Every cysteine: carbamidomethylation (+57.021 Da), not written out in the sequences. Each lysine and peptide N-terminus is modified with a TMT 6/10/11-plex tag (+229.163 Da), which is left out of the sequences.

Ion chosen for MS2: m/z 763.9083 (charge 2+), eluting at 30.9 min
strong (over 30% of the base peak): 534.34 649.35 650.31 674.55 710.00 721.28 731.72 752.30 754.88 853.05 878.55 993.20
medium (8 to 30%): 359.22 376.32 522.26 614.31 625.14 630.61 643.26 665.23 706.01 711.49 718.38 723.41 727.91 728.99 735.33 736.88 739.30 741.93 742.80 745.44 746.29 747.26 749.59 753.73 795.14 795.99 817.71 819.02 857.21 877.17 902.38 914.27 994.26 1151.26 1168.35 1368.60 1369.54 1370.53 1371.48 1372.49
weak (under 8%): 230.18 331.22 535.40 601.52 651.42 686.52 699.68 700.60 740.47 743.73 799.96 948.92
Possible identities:
1. ETTLGDM[+15.9949]TGK: uncertain
2. ETTLGM[+15.9949]DTGK: outside chance
Two adjacent residues could be the other way round.
Fragment assignments (top candidate): {"534.34": "y_3", "754.88": "prec-H2O^2+", "674.55": "b_4", "376.32": "y_1", "359.22": "b_1", "535.40": "y_3 isotope", "331.22": "a_1"}

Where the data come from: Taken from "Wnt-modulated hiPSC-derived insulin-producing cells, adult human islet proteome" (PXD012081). The material is from Homo sapiens. Sample conditions: run type: fraction series; material: hiPSC-derived pancreatic endocrine cells and adult pancreatic islets (mixed in TMT pool); extract: basic pH reversed-phase peptide fraction. The sample was digested using trypsin. Note that the data were acquired on Orbitrap Fusion with CID fragmentation. Expect fragment mass errors of up to 0.5 m/z.